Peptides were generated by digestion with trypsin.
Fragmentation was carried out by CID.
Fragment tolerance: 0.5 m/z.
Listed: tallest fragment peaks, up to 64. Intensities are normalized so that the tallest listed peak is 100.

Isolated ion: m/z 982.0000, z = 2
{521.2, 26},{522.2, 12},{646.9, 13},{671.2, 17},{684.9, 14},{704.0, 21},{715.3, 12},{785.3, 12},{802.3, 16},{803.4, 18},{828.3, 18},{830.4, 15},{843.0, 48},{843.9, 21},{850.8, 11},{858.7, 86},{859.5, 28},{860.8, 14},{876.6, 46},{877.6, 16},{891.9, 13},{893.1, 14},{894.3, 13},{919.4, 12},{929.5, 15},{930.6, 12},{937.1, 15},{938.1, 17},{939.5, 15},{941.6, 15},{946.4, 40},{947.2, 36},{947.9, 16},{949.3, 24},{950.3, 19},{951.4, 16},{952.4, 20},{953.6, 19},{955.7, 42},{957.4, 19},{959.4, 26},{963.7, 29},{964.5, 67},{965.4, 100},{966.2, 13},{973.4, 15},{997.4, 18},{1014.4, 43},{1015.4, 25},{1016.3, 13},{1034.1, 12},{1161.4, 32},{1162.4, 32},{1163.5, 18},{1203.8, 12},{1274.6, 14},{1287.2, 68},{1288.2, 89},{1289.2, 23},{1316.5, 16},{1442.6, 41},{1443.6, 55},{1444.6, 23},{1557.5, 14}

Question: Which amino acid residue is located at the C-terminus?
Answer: K, that is, lysine.

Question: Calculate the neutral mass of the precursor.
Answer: 1961.985 Da = 2 × (m/z − 1.00728).

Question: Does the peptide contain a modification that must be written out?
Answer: No reportable modification.

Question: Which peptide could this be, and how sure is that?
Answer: YDKNPALFGELAQGQSPK - very strong

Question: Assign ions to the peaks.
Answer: 521.2 -> b4 | 522.2 -> b4 13C | 671.2 -> b6-H2O | 715.3 -> y7 | 785.3 -> b7-NH3 | 802.3 -> b7 | 828.3 -> y8 | 843.0 -> y16^2 | 949.3 -> b8 | 957.4 -> y9 | 997.4 -> y10-NH3 | 1014.4 -> y10 | 1015.4 -> y10 13C | 1161.4 -> y11 | 1274.6 -> y12 | 1442.6 -> y14

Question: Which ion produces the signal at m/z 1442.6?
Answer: mz=1442.6; ion=y14; description=the last 14 residues (PALFGELAQGQSPK), charge 1+

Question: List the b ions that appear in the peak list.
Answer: b4, b7 and b8.